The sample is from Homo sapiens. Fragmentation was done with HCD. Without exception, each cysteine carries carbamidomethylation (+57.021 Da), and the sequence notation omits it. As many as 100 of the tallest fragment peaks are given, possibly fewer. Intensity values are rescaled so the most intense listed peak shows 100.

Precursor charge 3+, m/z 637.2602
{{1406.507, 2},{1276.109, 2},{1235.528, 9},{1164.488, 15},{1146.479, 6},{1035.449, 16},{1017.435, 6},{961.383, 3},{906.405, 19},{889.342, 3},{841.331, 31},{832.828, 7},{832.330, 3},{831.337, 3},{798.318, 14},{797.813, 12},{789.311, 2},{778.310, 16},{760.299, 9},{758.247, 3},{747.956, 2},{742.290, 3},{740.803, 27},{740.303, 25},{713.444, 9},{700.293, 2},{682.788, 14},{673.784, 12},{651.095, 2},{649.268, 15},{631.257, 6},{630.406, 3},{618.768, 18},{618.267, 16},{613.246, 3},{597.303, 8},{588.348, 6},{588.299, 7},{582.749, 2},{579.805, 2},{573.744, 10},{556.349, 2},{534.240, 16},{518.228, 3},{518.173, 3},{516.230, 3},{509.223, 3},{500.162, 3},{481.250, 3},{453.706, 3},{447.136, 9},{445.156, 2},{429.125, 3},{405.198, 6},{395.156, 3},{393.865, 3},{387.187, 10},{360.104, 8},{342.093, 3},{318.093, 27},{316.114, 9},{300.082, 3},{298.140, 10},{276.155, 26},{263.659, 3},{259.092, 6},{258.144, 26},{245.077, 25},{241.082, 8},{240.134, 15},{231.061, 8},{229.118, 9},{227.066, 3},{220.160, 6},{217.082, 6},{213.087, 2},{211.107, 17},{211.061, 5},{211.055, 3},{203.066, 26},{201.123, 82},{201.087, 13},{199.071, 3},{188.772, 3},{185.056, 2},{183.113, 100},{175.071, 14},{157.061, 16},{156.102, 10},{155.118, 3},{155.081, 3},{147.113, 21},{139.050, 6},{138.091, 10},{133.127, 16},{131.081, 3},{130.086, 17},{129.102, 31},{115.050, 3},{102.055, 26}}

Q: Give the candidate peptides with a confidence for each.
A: EVSDDEAEEKEDKEEE
Confidence in the match: good, 90%
Alternative assignments: EVSDDEAEEKEDEKEE - speculative, 10%
Two adjacent residues could be the other way round.

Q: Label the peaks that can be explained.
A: a1 102.055, a2 201.123, b2-H2O 211.107, b2 229.118, y2-H2O 259.092, b3-H2O 298.140, internal SDD-H2O 300.082, internal DEA 316.114, internal SDD 318.093, internal DDE-H2O 342.093, internal DDE 360.104, internal EEK 387.187, internal DEAE 445.156, internal SDDE 447.136, y7 2+ 453.706, y8-H2O 2+ 509.223, y4-H2O 516.230, y8 2+ 518.228, y4 534.240, y9-H2O 2+ 573.744, y9 2+ 582.749, y10 2+ 618.267, y10 2+ iso1 618.768, b11 2+ 631.257, y5 649.268, y11-H2O 2+ 673.784, y11 2+ 682.788, y12 2+ 740.303, y12 2+ iso1 740.803, y6-H2O 760.299, y6 778.310, y13 2+ 797.813, y13 2+ iso1 798.318, y14-H2O 2+ 832.330, y14 2+ 841.331, y7 906.405, y8-H2O 1017.435, y8 1035.449, y9-H2O 1146.479, y9 1164.488, y10 1235.528

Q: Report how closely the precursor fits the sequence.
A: The error is -0.4 ppm, given a calculated m/z of 637.2605.

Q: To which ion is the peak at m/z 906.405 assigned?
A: The peak at m/z 906.405 is y7: the last 7 residues (KEDKEEE), charge 1+.

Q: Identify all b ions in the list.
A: b2 and b11.

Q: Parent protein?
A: Heat shock protein HSP 90-alpha (HSP90AA1, P07900), residues 229 to 244.